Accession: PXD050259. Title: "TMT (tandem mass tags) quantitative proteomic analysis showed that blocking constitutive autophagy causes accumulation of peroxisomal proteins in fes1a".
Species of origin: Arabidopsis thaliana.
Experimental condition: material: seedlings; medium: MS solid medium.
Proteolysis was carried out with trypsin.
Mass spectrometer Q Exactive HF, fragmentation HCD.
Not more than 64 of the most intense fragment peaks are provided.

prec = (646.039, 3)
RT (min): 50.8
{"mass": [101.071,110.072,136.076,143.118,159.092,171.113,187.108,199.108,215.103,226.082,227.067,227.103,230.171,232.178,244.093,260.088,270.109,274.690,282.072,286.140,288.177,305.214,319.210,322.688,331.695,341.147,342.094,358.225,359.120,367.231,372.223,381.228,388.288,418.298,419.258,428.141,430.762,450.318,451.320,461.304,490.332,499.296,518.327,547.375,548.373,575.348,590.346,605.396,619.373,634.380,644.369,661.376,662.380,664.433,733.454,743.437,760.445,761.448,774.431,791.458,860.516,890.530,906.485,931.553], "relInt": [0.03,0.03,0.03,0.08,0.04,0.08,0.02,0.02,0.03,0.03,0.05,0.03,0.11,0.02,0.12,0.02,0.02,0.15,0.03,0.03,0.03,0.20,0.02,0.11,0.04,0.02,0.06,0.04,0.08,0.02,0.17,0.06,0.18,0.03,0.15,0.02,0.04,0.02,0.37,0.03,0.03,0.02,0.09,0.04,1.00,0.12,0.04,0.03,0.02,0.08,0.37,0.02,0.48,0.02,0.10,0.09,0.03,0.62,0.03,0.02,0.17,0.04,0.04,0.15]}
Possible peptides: {"(+304.21)-NVGSVVAVDQDPK(+304.21)": "99%"}
Modifications: a TMTpro tag on the N-terminus and a TMTpro tag on K13; Formula: C72[13C]14H144N18[15N]4O27; Monoisotopic mass: 1935.0922 Da; Intensity explained: 75%; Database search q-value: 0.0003; Residues the ladder does not order: Q10-D11
Peak identities: immonium Q 101.071 | VA-CO internal 143.118 | VA internal 171.113 | SV internal 187.108 | VD internal 215.103 | DQ internal 244.093 | y2²⁺ 274.690 | AVD internal 286.140 | intact tag 305.214 | QDP internal 341.147 | DQD internal 359.120 | b1 419.258 | y1 451.320 | a2 490.332 | b2 518.327 | y2 548.373 | b3 575.348 | a4 634.380 | b4-H2O 644.369 | b4 662.380 | a5 733.454 | b5-H2O 743.437 | b5 761.448 | y4-NH3 774.431 | y4 791.458 | b6 860.516 | y5 906.485 | b7 931.553